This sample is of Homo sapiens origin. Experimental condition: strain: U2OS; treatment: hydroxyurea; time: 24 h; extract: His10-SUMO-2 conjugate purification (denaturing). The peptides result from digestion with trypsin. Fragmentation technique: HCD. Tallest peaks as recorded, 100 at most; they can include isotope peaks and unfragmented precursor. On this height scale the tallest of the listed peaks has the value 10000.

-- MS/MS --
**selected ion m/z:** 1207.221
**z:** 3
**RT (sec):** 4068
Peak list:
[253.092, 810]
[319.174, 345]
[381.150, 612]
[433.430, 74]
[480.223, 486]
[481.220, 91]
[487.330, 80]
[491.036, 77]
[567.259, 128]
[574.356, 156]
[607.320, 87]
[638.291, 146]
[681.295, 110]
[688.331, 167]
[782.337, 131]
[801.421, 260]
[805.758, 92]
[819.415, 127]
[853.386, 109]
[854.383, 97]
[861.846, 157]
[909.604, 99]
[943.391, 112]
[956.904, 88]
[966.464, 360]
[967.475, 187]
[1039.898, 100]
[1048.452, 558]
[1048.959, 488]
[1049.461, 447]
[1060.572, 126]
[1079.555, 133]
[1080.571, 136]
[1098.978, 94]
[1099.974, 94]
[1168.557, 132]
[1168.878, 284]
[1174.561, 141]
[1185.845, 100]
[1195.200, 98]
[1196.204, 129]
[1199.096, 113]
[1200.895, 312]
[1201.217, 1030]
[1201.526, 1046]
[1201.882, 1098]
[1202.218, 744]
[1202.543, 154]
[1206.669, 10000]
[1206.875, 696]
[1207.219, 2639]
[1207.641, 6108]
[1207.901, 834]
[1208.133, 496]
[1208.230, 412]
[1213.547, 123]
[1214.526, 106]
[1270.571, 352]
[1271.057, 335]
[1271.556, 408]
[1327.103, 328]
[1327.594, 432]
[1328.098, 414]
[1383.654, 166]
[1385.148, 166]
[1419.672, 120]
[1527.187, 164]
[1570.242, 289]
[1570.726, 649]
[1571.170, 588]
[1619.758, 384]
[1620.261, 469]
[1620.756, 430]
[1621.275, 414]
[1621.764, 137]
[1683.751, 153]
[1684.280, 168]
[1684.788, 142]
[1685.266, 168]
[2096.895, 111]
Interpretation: DHQVSNTALLNTQTPIYGTEHNSENTDFGDSGR at M+1 [90%]
Modified residues: none
Formula: C150H228N46O59
Explained intensity: 25%
Cleavages seen: 16 of 32
Observed mass: 3618.641 Da (M+1 peak)
What each peak is: y3 = 319.174, y6 = 638.291, y16++ = 861.846, y17++ = 943.391, y19++ = 1048.452, y20++ = 1098.978, y22++ = 1213.547, y23++ = 1270.571, y24++ = 1327.103, y25++ = 1383.654, y29++ = 1570.242, y30++ = 1619.758, y31++ = 1683.751, b2 = 253.092, b3 = 381.150, b4 = 480.223, b5 = 567.259, b6 = 681.295, b7 = 782.337, b8 = 853.386, b9 = 966.464, b10 = 1079.555, precursor-H2O+++ = 1200.895, precursor-NH3+++ = 1201.217, b8 isotope = 854.383, b9 isotope = 967.475, y19++ isotope = 1048.959, y19++ 2nd isotope = 1049.461, y24++ isotope = 1327.594, y24++ 2nd isotope = 1328.098, y30++ isotope = 1620.261, y30++ 2nd isotope = 1620.756